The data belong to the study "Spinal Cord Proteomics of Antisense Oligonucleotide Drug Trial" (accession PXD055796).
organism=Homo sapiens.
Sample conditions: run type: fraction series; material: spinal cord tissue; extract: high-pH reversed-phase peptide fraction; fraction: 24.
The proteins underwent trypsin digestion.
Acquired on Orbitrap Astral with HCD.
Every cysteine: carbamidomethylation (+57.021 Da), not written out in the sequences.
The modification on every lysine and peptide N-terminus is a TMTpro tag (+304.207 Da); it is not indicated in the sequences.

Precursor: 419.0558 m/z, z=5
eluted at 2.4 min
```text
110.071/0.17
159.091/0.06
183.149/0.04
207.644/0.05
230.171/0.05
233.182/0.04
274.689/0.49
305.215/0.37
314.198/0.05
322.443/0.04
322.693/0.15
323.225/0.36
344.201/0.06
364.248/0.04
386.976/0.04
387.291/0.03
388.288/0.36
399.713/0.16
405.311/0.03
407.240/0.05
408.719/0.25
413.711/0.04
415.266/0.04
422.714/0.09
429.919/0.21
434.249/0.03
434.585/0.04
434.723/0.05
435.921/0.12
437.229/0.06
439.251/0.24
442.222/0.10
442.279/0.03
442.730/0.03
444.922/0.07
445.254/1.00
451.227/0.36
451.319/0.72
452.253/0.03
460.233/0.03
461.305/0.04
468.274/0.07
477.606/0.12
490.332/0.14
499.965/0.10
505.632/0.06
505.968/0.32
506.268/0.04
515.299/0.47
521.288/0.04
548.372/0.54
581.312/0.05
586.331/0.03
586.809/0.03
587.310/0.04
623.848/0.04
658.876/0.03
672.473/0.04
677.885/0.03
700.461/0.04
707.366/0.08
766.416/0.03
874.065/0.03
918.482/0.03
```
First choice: ESWHGKPLPK 99%
Chemical formula: C79[13C]21H158N18[15N]6O23 | Share of listed intensity explained: 56% | Organism: Homo sapiens | Observed mass: 2090.243 Da | Order taken from the database: E1-S2
Annotation:
110.07 Imm-H
159.09 Imm-W
274.69 y2²⁺
305.22 cleaved tag
413.71 b4-H2O²⁺
422.71 b4²⁺
442.22 b5-H2O²⁺
445.25 b6³⁺
451.23 b5²⁺
451.32 y1
477.61 b7³⁺
490.33 GK internal
515.30 b8³⁺
521.29 b2
548.37 y2
700.46 GKPL internal
707.37 b3